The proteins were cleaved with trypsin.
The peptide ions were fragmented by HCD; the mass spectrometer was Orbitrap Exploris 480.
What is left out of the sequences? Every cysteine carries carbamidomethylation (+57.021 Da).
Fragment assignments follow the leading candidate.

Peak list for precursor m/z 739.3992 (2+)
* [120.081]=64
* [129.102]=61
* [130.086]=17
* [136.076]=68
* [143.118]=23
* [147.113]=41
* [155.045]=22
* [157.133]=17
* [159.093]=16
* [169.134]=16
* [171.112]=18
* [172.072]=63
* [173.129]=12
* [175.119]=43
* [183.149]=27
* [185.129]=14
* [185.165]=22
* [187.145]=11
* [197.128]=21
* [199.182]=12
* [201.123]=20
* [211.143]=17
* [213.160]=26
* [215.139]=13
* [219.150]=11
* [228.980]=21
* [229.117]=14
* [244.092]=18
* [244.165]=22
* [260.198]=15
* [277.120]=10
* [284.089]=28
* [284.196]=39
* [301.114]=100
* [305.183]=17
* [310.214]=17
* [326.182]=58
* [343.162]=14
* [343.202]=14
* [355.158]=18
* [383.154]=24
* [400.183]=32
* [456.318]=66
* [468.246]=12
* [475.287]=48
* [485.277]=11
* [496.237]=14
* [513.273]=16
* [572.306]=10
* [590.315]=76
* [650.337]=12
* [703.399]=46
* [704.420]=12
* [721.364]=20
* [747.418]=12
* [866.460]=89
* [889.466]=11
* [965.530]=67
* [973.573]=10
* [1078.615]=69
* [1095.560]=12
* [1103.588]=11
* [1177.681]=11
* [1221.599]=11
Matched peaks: b(3) = 301.114 | y(8) = 866.460 | y(6) = 590.315 | y(10) = 1078.615 | imm. Y = 136.076 | y(9) = 965.530 | b(2) = 172.072 | y(1)-H2O = 129.102 | y(5) = 475.287 | y(7) = 703.399 | y(1) = 147.113 | b(4) = 400.183 | b(3)-NH3 = 284.089 | internal-VL = 213.160 | b(4)-NH3 = 383.154 | internal-GL-CO = 143.118 | internal-VL-CO = 185.165 | b(2)-NH3 = 155.045 | internal-EV-CO = 201.123 | internal-NE = 244.092 | internal-GL = 171.112 | y(3) = 305.183 | y(1)-NH3 = 130.086 | b(5)-NH3 = 496.237 | internal-EV = 229.117 | internal-NEV = 343.162 | y(11) = 1177.681 | y(6)-H2O = 572.306
Suggested sequence: GNEVLVYLDGLGTK
Estimated probability: 0.99
Modifications: none
Elemental formula: C66H108N16O22
Calculated monoisotopic mass: 1476.7824 Da
Mass error: +1.0 ppm
Bonds covered: 10 of 13
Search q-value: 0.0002
Measured neutral mass: 1476.784 Da